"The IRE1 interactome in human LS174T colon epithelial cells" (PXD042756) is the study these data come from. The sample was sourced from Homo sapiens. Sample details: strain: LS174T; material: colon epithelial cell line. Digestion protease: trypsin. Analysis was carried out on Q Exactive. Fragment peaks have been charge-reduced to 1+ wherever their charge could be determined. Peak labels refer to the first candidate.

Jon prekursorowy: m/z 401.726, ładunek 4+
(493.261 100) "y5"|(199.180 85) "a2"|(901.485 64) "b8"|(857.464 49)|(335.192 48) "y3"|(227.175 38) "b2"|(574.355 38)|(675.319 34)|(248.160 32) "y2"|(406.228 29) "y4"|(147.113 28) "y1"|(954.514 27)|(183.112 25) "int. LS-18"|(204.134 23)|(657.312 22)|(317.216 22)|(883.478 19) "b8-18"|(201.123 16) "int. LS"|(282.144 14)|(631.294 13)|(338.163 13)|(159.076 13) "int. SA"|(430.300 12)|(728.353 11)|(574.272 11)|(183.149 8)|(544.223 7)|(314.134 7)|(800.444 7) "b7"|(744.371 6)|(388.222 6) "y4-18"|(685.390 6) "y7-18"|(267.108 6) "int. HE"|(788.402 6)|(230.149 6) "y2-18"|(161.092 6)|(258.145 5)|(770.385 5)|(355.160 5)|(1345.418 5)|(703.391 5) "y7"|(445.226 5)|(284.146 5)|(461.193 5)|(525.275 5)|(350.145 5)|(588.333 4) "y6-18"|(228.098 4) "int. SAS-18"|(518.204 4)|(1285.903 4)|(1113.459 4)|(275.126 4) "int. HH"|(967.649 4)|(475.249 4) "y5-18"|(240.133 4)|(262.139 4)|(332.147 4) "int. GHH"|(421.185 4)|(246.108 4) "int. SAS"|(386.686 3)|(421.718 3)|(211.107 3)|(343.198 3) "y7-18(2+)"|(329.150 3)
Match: LLIGHHETPLSASTK
Chance of being right: 0.99
Next best: none close
Intensity explained: 57%; Cleavages seen: 8 of 14; From protein: Serine/threonine-protein kinase/endoribonuclease IRE1 (ERN1, O75460); Protein positions: 360-374; Cleavage: one end was not made by the enzyme; Order not fixed by the main ion series: I3-E7, P9-L10